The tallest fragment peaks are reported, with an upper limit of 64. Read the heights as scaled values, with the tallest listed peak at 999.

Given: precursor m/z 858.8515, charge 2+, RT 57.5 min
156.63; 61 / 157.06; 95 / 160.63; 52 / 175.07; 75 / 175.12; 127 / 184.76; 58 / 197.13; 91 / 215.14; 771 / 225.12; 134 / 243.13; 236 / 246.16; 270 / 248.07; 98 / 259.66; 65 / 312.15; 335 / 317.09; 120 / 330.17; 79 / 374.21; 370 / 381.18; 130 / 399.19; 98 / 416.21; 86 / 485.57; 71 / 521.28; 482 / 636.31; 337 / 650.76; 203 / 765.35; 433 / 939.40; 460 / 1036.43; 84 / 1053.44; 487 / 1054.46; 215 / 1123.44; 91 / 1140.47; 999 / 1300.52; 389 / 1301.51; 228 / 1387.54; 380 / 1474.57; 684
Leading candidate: EISSC(cam)SNC(pam)EDFQAR
Confidence: high, 90%
Modifications: carbamidomethylation on C5 and propionamide on C8 | Calculated mass: 1715.6879 Da | Precursor error: +0.3 ppm | Share of listed intensity explained: 81% | Cleavages seen: 12 of 13 | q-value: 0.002 | Protein: Serine--tRNA ligase (serS, O66647) | Neutral mass: 1715.688 Da | Order not shown by the fragments: E1-I2
Interpreted peaks:
157.06,internal-SS-18
175.07,internal-SS
175.12,y1
215.14,a2
225.12,b2-18
243.13,b2
246.16,y2
248.07,internal-SC(cam)
312.15,b3-18
330.17,b3
374.21,y3
399.19,b4-18
521.28,y4
636.31,y5
650.76,y10^2
765.35,y6
939.40,y7
1053.44,y8
1123.44,y9-17
1140.47,y9
1387.54,y11
1474.57,y12

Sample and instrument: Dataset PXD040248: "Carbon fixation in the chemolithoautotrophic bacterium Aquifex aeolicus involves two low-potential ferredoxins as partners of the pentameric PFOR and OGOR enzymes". Species of origin: Aquifex aeolicus. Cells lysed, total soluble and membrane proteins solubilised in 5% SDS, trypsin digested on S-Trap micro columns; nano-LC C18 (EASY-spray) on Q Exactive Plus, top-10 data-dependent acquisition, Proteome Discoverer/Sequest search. The sample: strain: VF5; material: cells; medium: SME mineral medium with H2/CO2 and thiosulfate; time: late exponential phase; extract: soluble fraction. Protein digestion was performed with trypsin. Dissociation method: HCD.